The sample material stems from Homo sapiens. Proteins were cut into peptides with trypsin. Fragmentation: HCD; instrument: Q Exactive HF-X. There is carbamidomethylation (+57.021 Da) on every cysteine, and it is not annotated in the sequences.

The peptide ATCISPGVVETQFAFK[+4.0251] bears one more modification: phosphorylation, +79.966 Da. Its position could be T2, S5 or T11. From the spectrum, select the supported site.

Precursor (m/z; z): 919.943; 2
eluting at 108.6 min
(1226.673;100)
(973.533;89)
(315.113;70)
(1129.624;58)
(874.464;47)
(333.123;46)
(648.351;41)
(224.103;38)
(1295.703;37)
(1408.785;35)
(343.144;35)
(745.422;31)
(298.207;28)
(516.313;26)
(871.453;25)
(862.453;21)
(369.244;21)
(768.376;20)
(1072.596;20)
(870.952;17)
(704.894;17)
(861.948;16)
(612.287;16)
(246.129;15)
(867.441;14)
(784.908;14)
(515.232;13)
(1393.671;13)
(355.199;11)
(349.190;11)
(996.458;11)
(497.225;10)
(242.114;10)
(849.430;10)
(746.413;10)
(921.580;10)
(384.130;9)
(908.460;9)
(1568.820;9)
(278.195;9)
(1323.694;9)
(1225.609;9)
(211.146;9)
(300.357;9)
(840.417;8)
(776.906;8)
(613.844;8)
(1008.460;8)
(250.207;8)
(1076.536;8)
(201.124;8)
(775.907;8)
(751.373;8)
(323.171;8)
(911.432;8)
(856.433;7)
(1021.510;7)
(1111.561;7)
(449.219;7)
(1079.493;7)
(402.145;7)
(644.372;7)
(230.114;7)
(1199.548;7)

Assigned site S5: ATCIS[+79.9663]PGVVETQFAFK[+4.0251]. What is seen for b3 at 333.123 and y12 at 1393.671 fits S5 and does not fit T2. Ion(s) y8 at 973.533, y10 at 1129.624 and y11 at 1226.673: match for S5, no match for T11.

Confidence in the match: confident
Peak assignments: 230.11 internal TQ; 298.21 y2; 315.11 b3-H2O; 333.12 b3; 369.24 y3; 515.23 b5-H3PO4; 516.31 y4; 612.29 b6-H3PO4; 613.84 y11++; 644.37 y5; 648.35 y12-H3PO4++; 704.89 y13-H3PO4++; 745.42 y6; 768.38 b8-H3PO4; 784.91 y14-H3PO4++; 867.44 b9-H3PO4; 870.95 p-H3PO4++; 871.45 p-H3PO4++ M+1; 874.46 y7; 911.43 p-NH3++; 973.53 y8; 1072.60 y9; 1129.62 y10; 1226.67 y11; 1295.70 y12-H3PO4; 1393.67 y12; 1408.79 y13-H3PO4; 1568.82 y14-H3PO4